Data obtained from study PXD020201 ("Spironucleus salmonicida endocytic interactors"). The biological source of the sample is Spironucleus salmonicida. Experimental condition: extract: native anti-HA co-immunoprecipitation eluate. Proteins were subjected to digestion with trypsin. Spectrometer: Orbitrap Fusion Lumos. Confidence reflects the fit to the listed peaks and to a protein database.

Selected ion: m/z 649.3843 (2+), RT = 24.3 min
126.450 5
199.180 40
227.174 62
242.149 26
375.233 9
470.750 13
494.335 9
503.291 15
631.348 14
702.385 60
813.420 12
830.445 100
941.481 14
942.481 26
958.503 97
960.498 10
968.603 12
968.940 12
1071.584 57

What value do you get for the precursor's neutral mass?
1296.754 Da. Working: subtract the proton mass 1.00728 from the m/z, then multiply by 2.

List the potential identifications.
1. LLIQQAQQLSR 0.99

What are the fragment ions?
375.233 = y3; 503.291 = y4; 631.348 = y5; 702.385 = y6; 830.445 = y7; 958.503 = y8; 1071.584 = y9; 227.174 = b2; 813.420 = y7-NH3; 941.481 = y8-NH3; 470.750 = y8-H2O++; 199.180 = a2; 242.149 = IQ internal

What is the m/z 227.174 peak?
The peak at m/z 227.174 comes from b2, that is, the first 2 residues (LL), charge 1+.

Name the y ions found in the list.
y3, y4, y5, y6, y7, y8 and y9.